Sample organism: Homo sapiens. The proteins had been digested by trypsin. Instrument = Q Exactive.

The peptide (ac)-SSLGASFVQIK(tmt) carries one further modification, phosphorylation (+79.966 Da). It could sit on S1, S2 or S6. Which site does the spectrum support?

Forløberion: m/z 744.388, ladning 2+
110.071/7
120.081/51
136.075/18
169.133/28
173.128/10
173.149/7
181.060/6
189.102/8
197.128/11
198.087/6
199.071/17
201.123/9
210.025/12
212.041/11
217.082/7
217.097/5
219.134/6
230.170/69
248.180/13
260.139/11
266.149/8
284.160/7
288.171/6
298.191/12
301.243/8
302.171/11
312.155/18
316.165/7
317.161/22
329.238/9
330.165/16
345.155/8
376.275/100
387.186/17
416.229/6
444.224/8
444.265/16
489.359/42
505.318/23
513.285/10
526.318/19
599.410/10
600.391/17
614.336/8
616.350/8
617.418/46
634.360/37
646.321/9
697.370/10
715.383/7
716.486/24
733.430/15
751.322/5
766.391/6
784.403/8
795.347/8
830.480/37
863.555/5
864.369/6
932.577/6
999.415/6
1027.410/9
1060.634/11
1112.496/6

Looking at b2 at 217.082, b3 at 330.165 and b4 at 387.186, the match is with S6, not with S2. S6, not S1, is consistent with b2 at 217.082, b3 at 330.165 and b4 at 387.186. It sits on S6: (ac)-SSLGAS(ph)FVQIK(tmt).

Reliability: 99%
Labelled peaks:
120.081,imm. F
173.128,internal SL-CO
199.071,b2-H2O
201.123,internal SL
217.082,b2
230.170,cleaved tag
302.171,a3
312.155,b3-H2O
330.165,b3
376.275,y1
387.186,b4
489.359,y2
599.410,y3-H2O
600.391,y3-NH3
617.418,y3
716.486,y4
863.555,y5
932.577,y6-H3PO4
999.415,b9
1060.634,y8-H3PO4
1112.496,b10